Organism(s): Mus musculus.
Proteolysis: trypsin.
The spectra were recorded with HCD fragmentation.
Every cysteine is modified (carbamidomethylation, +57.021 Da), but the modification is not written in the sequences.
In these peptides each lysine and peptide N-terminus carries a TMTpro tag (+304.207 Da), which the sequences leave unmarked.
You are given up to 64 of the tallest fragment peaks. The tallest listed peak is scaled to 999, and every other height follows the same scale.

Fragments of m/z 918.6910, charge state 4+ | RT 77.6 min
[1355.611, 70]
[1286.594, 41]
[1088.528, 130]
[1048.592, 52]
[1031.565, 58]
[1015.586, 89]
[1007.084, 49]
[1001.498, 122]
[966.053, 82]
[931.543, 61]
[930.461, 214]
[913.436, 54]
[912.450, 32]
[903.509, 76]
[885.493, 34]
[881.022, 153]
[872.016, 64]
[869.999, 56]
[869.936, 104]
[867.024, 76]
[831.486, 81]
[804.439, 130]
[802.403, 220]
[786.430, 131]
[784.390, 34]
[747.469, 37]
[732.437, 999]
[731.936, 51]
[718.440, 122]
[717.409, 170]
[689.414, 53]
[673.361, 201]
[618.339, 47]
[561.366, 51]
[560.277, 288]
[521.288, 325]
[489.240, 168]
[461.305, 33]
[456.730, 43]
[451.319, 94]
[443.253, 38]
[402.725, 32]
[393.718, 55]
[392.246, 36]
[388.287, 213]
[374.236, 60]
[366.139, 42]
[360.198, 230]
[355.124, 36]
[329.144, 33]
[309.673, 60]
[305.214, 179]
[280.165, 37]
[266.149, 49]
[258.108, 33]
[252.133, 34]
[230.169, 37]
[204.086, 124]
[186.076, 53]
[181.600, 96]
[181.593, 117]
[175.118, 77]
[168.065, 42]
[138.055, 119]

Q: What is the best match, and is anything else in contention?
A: SEPVSVQKPTVTS(+79.97)VCS(+79.97)ESAQELAEGQR 85%; or SEPVSVQKPTVT(+79.97)SVCS(+79.97)ESAQELAEGQR 5%
The fragments leave the site open.

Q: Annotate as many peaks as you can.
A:
  175.118 y1
  258.108 internal QE
  305.214 tag ion
  329.144 internal AQE
  360.198 y3
  392.246 b1
  456.730 y8-H2O(2+)
  489.240 y4
  521.288 b2
  560.277 y5
  561.366 internal QK
  618.339 b3
  673.361 y6
  689.414 a4
  717.409 b4
  732.437 b8(2+)
  747.469 internal SVQK
  784.390 y7-H2O
  786.430 b5-H2O
  802.403 y7
  804.439 b5
  831.486 b10(2+)
  872.016 b11-H2O(2+)
  881.022 b11(2+)
  885.493 b6-H2O
  903.509 b6
  912.450 y8-H2O
  913.436 y8-NH3
  930.461 y8
  931.543 b12(2+)
  966.053 b13-H3PO4(2+)
  1001.498 y9
  1015.586 b14-H3PO4(2+)
  1031.565 b7
  1088.528 y10
  1286.594 y12-H3PO4

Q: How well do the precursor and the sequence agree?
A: Theoretical m/z 918.6935; mass error -2.7 ppm.

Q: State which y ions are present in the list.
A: y1, y3, y4, y5, y6, y7, y8, y9 and y10.

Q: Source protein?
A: Isoform 3 of PDZ and LIM domain protein 5 (Pdlim5, Q8CI51-3), residues 90 to 116; it is shared, with other genes numbering 1.

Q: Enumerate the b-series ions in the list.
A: b1, b2, b3, b4, b5, b6, b7, b8, b10, b11 and b12.